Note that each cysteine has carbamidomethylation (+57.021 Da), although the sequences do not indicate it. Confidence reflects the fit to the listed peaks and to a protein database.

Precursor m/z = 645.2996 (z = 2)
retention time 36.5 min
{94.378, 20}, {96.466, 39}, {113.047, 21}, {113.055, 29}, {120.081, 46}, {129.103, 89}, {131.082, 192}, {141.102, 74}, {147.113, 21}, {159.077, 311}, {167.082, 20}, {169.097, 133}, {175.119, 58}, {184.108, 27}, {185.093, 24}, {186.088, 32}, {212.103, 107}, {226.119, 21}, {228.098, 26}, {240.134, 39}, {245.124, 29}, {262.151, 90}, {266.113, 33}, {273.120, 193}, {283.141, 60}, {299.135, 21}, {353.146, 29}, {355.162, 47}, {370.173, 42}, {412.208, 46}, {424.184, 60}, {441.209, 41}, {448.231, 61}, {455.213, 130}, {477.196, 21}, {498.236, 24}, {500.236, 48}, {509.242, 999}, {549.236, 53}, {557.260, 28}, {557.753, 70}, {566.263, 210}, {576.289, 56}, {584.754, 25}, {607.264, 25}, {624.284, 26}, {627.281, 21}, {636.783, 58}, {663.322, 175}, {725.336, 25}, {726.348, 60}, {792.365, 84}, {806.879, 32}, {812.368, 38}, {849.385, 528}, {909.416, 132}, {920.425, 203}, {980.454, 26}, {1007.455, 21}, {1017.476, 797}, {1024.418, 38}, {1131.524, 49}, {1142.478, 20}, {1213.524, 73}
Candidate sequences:
1. SANPAGESQWSR (0.99)
Elemental formula: C53H80N18O20 | Theoretical neutral mass: 1288.5796 Da | Matched intensity: 80% | Bonds covered: 10 of 11 | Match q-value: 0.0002 | Protein: Fibronectin type-III domain-containing protein (WBGene00107389, A0A8R1UDF7) | Precursor neutral mass: 1288.585 Da
Peak labels: 131.082 -> a2; 141.102 -> int(PA-CO); 159.077 -> b2; 169.097 -> int(PA); 175.119 -> y1; 184.108 -> int(NP-CO); 186.088 -> int(AN); 212.103 -> int(NP); 226.119 -> int(PAG); 245.124 -> a3; 262.151 -> y2; 273.120 -> b3; 283.141 -> int(ANP); 353.146 -> b4-NH3; 355.162 -> int(PAGE); 370.173 -> b4; 424.184 -> b5-NH3; 441.209 -> b5; 448.231 -> y3; 498.236 -> b6; 500.236 -> y9-H2O++; 509.242 -> y9++; 557.260 -> y10-H2O++; 557.753 -> y10-NH3++; 566.263 -> y10++; 576.289 -> y4; 636.783 -> prec-NH3++; 663.322 -> y5; 792.365 -> y6; 849.385 -> y7; 920.425 -> y8; 1017.476 -> y9; 1131.524 -> y10

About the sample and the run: Species listed for the study: Caenorhabditis briggsae and Pristionchus pacificus. Conditions of this sample: material: whole animals (gravid adults); genotype: wild type; treatment: IgG control (rabbit IgG); time: adult; extract: immunoprecipitation. The digesting enzyme was trypsin. The peptide ions were fragmented by HCD; the mass spectrometer was Q Exactive Plus.